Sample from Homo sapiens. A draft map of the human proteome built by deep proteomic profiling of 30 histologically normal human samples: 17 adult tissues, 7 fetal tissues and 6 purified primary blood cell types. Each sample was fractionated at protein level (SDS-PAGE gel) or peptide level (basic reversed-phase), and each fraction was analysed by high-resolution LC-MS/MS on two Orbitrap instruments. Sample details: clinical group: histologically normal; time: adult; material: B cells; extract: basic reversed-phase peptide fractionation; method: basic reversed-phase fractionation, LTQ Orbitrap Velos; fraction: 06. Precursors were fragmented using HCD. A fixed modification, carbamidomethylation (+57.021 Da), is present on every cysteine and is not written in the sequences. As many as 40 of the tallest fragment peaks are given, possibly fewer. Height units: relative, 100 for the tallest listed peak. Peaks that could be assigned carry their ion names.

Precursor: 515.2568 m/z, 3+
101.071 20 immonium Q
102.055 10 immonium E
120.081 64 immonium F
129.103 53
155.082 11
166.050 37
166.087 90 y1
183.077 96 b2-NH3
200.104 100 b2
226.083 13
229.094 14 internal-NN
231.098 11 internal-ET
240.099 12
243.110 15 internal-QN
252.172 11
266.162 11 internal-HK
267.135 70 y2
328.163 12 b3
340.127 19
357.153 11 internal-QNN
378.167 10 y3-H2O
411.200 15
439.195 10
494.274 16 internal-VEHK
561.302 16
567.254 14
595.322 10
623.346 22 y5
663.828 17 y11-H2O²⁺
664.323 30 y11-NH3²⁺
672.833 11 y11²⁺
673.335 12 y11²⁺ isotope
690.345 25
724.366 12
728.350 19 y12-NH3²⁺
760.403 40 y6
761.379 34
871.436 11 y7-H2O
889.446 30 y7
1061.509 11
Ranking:
#1 AQQNNVEHKVETF | very high, 99%
Elemental formula: C66H102N20O23
Precursor error: +3.8 ppm
Source protein: Small ribosomal subunit protein eS7 (RPS7, P62081)
Organism: Homo sapiens
Neutral mass: 1542.749 Da